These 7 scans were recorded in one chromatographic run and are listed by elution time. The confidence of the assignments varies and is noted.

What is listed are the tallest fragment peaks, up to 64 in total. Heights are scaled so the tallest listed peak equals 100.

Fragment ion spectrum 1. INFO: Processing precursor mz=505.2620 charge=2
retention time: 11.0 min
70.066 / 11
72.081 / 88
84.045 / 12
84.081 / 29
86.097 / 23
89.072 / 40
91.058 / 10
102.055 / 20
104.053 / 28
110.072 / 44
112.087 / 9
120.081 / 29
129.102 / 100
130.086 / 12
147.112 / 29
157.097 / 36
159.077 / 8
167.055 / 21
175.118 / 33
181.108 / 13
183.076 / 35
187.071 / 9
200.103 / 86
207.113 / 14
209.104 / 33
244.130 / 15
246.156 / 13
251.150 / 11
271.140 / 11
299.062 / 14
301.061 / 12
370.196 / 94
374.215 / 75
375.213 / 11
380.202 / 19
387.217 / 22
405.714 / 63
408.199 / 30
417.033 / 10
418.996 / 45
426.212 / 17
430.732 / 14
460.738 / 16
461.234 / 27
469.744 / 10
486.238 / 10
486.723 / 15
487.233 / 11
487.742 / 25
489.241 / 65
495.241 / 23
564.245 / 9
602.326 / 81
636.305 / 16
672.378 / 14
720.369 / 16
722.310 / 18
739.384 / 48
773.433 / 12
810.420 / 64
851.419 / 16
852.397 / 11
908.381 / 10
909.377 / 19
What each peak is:
| m/z | ion |
|---|---|
| 84.045 | imm. Q-NH3 |
| 86.097 | imm. L/I |
| 110.072 | imm. H |
| 112.087 | imm. R-NH3 |
| 159.077 | internal N[Deamidated]A-CO |
| 175.118 | y1 |
| 181.108 | internal AH-CO |
| 183.076 | b2-NH3 |
| 187.071 | internal N[Deamidated]A |
| 200.103 | b2 |
| 209.104 | internal AH |
| 246.156 | y2 |
| 251.150 | internal HI |
| 271.140 | b3 |
| 370.196 | y7++ |
| 374.215 | y4 |
| 380.202 | a4 |
| 405.714 | y8++ |
| 408.199 | b4 |
| 461.234 | y9-NH3++ |
| 469.744 | y9++ |
| 489.241 | y5 |
| 602.326 | y6 |
| 636.305 | b6 |
| 739.384 | y7 |
| 810.420 | y8 |
Top candidate: AQAHIN[Deamidated]AGAR (confident)

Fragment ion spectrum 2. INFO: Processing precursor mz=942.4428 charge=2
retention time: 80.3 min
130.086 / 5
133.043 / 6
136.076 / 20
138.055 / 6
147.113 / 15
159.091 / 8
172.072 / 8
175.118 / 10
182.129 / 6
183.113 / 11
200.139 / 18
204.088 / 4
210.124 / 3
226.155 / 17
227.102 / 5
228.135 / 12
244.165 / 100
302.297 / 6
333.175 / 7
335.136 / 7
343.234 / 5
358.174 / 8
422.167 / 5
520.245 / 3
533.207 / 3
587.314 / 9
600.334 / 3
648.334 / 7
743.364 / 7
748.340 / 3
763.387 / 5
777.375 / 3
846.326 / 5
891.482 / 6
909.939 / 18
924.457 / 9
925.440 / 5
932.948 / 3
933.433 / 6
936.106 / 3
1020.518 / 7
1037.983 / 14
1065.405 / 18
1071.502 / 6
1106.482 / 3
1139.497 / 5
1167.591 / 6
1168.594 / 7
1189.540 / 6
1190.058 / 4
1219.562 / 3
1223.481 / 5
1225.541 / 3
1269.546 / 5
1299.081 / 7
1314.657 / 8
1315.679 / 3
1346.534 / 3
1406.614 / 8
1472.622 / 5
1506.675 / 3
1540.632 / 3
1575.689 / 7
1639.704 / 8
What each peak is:
| m/z | ion |
|---|---|
| 130.086 | y1-NH3 |
| 136.076 | imm. Y |
| 147.113 | y1 |
| 172.072 | b2 |
| 200.139 | internal QV-CO |
| 226.155 | y2-H2O |
| 228.135 | internal QV |
| 244.165 | y2 |
| 335.136 | b3 |
| 343.234 | y3 |
| 422.167 | b4 |
| 600.334 | y5 |
| 763.387 | y6 |
| 846.326 | b7-NH3 |
| 891.482 | y7 |
| 909.939 | precursor-CH4SO++ |
| 932.948 | precursor-H2O++ |
| 933.433 | precursor-NH3++ |
| 1020.518 | y8 |
| 1167.591 | y9 |
| 1168.594 | y9 isotope |
| 1314.657 | y10 |
| 1540.632 | b12 |
| 1639.704 | b13 |
Top candidate: GNYSM[Oxidation]FFEKYEQVPK with an M+1 precursor (confident)

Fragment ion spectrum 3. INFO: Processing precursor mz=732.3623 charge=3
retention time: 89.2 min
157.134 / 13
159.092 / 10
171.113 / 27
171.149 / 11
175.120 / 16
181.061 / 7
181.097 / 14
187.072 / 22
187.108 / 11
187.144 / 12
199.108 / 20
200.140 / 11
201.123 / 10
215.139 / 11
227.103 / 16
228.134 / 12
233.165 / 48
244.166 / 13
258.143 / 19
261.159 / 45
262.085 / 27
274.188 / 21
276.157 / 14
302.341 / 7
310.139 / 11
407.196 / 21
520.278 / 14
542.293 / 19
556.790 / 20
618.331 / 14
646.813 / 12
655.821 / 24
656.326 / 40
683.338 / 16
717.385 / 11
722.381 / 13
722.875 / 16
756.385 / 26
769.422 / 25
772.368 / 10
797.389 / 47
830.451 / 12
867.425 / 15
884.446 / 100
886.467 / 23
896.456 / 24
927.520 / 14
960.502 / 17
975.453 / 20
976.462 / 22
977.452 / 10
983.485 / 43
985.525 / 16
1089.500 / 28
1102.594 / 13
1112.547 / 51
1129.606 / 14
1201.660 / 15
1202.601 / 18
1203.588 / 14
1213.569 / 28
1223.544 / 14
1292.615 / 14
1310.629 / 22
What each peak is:
| m/z | ion |
|---|---|
| 171.113 | internal PT-CO |
| 181.097 | internal PT-H2O |
| 187.072 | internal GE |
| 187.108 | internal SV |
| 199.108 | internal PT |
| 200.140 | internal NL-CO |
| 228.134 | internal NL |
| 258.143 | y2-H2O |
| 276.157 | y2 |
| 407.196 | y3 |
| 520.278 | y4 |
| 542.293 | b6 |
| 646.813 | y11-H2O++ |
| 655.821 | y11++ |
| 656.326 | b7 |
| 683.338 | y5 |
| 756.385 | b15++ |
| 769.422 | b8 |
| 797.389 | y6 |
| 867.425 | b9-NH3 |
| 884.446 | b9 |
| 896.456 | y7 |
| 983.485 | y8 |
| 1112.547 | y9 |
| 1213.569 | y10 |
| 1292.615 | y11-H2O |
| 1310.629 | y11 |
Top candidate: GAGEKVNLDPTESVNYLMEK with an M+1 precursor (confident)

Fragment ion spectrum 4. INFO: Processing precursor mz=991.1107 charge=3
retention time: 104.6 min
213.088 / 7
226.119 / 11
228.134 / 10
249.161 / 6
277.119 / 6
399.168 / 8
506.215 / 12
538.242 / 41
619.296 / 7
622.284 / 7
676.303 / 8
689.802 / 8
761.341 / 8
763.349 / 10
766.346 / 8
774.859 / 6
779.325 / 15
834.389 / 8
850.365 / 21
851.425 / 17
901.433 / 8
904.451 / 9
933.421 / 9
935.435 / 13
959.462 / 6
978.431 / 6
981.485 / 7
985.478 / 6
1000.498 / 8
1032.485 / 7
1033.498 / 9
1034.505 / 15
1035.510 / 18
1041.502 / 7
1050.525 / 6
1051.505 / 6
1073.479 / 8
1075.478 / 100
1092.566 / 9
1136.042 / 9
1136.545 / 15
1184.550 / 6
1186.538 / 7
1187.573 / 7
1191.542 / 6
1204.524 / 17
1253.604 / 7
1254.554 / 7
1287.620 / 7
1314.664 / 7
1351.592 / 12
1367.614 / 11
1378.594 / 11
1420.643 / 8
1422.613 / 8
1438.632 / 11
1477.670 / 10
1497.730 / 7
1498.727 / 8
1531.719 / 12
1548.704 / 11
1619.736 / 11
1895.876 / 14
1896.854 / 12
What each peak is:
| m/z | ion |
|---|---|
| 226.119 | internal PQ |
| 228.134 | internal IN |
| 277.119 | internal FE |
| 506.215 | y4 |
| 538.242 | y9++ |
| 619.296 | y5 |
| 676.303 | y11++ |
| 689.802 | b12++ |
| 774.859 | b14++ |
| 779.325 | y6 |
| 850.365 | y7 |
| 978.431 | y8 |
| 1075.478 | y9 |
| 1204.524 | y10 |
| 1351.592 | y11 |
| 1378.594 | b12 |
| 1422.613 | y12 |
| 1477.670 | b13 |
| 1548.704 | b14 |
| 1619.736 | b15 |
| 1895.876 | b17 |
Top candidate: TSSSILC[Carbamidomethyl]FTHDEVAAFEPQAC[Carbamidomethyl]INC[Carbamidomethyl]GR with an M+1 precursor (probable)

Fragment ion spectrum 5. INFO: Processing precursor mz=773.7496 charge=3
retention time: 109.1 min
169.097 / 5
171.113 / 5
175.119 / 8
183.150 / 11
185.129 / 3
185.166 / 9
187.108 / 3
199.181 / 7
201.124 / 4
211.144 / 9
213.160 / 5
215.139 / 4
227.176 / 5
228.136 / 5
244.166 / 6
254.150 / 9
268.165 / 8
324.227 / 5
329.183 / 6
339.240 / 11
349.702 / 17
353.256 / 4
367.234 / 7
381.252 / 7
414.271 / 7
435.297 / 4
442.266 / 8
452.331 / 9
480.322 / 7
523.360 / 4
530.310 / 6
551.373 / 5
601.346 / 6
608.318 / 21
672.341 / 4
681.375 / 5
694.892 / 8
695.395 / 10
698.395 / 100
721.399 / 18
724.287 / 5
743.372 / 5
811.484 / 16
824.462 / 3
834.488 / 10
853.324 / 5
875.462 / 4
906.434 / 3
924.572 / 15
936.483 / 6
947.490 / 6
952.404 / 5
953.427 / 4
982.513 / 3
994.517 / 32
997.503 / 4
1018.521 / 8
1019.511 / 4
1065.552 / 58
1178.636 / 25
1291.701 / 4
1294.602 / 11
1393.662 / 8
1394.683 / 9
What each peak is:
| m/z | ion |
|---|---|
| 175.119 | y1 |
| 228.136 | internal GIG |
| 244.166 | a3 |
| 254.150 | b3-H2O |
| 268.165 | internal GLP |
| 324.227 | internal IIP |
| 329.183 | b4 |
| 349.702 | y6++ |
| 381.252 | internal IGLP |
| 414.271 | a5 |
| 442.266 | b5 |
| 530.310 | y4 |
| 601.346 | y5 |
| 681.375 | y6-NH3 |
| 698.395 | y6 |
| 811.484 | y7 |
| 924.572 | y8 |
| 936.483 | b9 |
| 1294.602 | b12 |
| 1393.662 | b13 |
Top candidate: TGIGLPAYYNDEVIIPALQNR with an M+2 precursor (confident)

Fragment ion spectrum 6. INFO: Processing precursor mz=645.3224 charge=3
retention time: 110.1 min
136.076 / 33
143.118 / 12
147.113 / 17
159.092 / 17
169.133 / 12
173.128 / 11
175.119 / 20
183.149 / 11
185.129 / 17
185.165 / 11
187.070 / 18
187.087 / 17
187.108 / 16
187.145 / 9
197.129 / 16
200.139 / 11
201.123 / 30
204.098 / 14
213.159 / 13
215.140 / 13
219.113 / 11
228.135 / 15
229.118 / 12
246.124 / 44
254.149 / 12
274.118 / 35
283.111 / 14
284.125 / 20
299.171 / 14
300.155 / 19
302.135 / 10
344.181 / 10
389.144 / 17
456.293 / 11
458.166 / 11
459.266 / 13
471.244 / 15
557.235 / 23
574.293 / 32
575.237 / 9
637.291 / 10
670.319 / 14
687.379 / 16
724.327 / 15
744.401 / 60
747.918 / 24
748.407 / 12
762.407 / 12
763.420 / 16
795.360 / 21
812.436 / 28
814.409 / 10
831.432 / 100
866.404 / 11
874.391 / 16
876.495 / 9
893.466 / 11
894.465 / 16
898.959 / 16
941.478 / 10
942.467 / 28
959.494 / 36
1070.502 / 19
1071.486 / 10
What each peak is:
| m/z | ion |
|---|---|
| 159.092 | imm. W |
| 185.129 | internal LA |
| 185.165 | internal VL-CO |
| 187.070 | y2-NH3 |
| 187.108 | internal SV |
| 200.139 | internal VQ-CO |
| 201.123 | internal ID-CO |
| 204.098 | y2 |
| 213.159 | internal VL |
| 228.135 | internal VQ |
| 229.118 | internal ID |
| 246.124 | a2 |
| 274.118 | b2 |
| 284.125 | internal DSV-H2O |
| 300.155 | internal LAD |
| 302.135 | internal DSV |
| 389.144 | b3 |
| 458.166 | b4-H2O |
| 459.266 | y4 |
| 471.244 | y9-H2O++ |
| 557.235 | b5-H2O |
| 574.293 | y5 |
| 575.237 | b5 |
| 670.319 | b6-H2O |
| 687.379 | y6 |
| 744.401 | y7 |
| 814.409 | y8-NH3 |
| 831.432 | y8 |
| 874.391 | b8 |
| 941.478 | y9-H2O |
| 942.467 | y9-NH3 |
| 959.494 | y9 |
Top candidate: SWDSVLADVQSGIDRVNA with an M+2 precursor (confident)

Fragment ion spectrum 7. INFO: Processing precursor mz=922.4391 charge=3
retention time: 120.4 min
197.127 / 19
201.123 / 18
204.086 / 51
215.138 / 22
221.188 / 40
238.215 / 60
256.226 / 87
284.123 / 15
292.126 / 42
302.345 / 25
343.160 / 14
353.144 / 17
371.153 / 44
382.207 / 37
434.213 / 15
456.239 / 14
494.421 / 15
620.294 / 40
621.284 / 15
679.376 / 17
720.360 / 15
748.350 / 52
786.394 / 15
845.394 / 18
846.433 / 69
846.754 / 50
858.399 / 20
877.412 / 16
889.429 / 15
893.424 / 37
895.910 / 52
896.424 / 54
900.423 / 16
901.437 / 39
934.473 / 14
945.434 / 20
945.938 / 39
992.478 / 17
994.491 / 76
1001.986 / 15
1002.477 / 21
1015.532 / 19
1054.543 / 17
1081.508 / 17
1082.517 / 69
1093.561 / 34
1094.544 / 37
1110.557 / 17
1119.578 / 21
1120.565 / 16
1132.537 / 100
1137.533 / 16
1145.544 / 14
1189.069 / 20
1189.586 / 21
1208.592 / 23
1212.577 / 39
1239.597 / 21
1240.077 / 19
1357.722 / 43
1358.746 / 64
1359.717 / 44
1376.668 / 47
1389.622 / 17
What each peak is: no ion series assigned
Top candidate: none found

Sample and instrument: The proteins had been digested by trypsin.